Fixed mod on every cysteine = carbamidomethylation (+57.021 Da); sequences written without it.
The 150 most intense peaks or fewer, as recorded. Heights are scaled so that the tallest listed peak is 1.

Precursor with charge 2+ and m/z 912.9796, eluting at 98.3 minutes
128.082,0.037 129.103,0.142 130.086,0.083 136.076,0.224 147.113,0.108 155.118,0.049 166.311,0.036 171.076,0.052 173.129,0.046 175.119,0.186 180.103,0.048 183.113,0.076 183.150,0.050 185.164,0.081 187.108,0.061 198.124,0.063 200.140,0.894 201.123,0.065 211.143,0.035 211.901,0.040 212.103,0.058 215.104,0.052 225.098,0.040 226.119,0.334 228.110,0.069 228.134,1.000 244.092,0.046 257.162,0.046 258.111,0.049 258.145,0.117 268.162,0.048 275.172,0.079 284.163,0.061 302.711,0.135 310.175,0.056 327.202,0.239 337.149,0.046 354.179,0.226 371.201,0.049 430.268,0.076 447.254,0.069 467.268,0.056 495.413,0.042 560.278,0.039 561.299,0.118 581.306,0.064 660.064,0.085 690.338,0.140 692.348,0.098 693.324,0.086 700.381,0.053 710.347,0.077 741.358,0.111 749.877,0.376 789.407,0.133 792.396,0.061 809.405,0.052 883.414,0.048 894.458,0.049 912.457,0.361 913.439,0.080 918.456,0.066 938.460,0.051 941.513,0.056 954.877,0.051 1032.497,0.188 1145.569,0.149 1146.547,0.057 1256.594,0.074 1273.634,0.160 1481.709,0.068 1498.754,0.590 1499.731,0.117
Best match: NIVPQQLNEVENTAQK
Assignment confidence: near certain
Elemental formula: C77H129N23O28; Precursor mass error: +3.8 ppm; Explained intensity: 66%; Cleavages seen: 12 of 15; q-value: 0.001; Observed mass: 1823.945 Da; Residues the ladder does not order: N1-I2, P4-Q5, T13-A14
Assignments:
- b2, 228.134
- a2, 200.140
- y13, 1498.754
- y13++, 749.877
- int. PQ, 226.119
- b3, 327.202
- int. PQQ, 354.179
- y9, 1032.497
- y11, 1273.634
- y10, 1145.569
- y1-H2O, 129.103
- y6, 690.338
- y7, 789.407
- y5, 561.299
- y2-NH3, 258.145
- y13-NH3++, 741.358
- y1, 147.113
- y12-H2O++, 692.348
- y1-NH3, 130.086
- y2, 275.172
- int. PQQLNE, 710.347
- y11-NH3, 1256.594
- y4, 447.254
- y13-NH3, 1481.709
- y8, 918.456
- int. PQQLN, 581.306
- int. PQ-CO, 198.124
- b3-NH3, 310.175
- int. NE, 244.092
- y2-H2O, 257.162

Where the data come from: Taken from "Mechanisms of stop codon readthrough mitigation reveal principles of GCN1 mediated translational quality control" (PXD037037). Species in the dataset: Caenorhabditis elegans and Homo sapiens. The peptides result from digestion with trypsin. Which instrument and fragmentation? Q Exactive HF and HCD.